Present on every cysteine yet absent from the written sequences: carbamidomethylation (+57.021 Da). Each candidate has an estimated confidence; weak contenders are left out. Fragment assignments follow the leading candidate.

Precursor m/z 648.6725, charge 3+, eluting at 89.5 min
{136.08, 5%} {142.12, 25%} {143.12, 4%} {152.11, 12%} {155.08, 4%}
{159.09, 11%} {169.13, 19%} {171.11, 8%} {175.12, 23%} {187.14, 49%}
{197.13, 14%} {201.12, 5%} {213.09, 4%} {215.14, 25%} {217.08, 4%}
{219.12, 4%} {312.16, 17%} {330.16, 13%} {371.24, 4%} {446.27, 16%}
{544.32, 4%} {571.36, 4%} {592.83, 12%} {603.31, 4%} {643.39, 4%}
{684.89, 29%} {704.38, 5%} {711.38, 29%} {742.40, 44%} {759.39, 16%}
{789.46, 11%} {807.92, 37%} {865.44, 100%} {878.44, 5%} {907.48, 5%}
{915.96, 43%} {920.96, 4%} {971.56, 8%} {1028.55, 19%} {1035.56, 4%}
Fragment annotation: [(175.12, "y1"), (446.27, "y4"), (1028.55, "y9"), (592.83, "y10++"), (684.89, "y12++"), (742.40, "y13++"), (807.92, "y14++"), (865.44, "y15++"), (915.96, "y16++"), (215.14, "b2"), (330.16, "b3"), (197.13, "b2-H2O"), (312.16, "b3-H2O"), (187.14, "a2"), (143.12, "int. VA-CO"), (171.11, "int. VA"), (201.12, "int. LS"), (217.08, "int. TD"), (159.09, "imm. W")]
Putative IDs:
  LTDMDAIRPVAWEALSR 0.99
PTMs: none | Chemical formula: C85H138N24O26S | Matched intensity: 73% | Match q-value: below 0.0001 | Species: Paracoccus denitrificans | Precursor neutral mass: 1942.996 Da

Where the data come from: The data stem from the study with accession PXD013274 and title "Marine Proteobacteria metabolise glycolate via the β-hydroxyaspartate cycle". The origin of the sample is Paracoccus denitrificans PD1222. The sample: strain: PD1222; material: cells; time: mid-exponential phase; extract: SDS lysate, tryptic peptides (SP3). Digestion was done with trypsin. Instrument | Q Exactive.